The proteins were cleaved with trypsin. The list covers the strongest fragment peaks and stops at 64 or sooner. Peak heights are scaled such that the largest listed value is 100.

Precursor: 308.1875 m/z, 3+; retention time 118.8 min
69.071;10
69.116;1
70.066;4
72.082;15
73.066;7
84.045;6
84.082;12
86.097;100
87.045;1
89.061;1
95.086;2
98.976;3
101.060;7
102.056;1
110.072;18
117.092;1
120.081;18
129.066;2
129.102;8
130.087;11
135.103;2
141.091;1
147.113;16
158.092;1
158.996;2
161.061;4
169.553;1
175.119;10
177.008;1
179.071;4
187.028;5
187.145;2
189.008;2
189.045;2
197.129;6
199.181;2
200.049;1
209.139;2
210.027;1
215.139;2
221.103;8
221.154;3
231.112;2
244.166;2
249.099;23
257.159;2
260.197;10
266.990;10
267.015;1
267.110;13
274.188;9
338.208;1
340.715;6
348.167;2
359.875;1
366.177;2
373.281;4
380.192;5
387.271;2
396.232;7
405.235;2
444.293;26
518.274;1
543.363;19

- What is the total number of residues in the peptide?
  8 residues.

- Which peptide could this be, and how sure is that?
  {"IEHVGIVR": "confident"}

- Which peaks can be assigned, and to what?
  72.08 imm. V; 84.05 imm. E-H2O; 86.10 imm. L/I; 102.06 imm. E; 110.07 imm. H; 158.09 y1-NH3; 175.12 y1; 215.14 a2; 249.10 int EH-H2O; 257.16 y2-NH3; 267.11 int EH; 274.19 y2; 340.72 y6(2+); 348.17 int EHV-H2O; 366.18 int EHV; 380.19 b3; 387.27 y3; 396.23 y7-H2O(2+); 405.24 y7(2+); 444.29 y4; 518.27 b5-H2O; 543.36 y5

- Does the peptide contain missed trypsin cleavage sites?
  None were missed.

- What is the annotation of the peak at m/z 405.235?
  Peak at m/z 405.235, assigned y7(2+): the last 7 residues (EHVGIVR), charge 2+.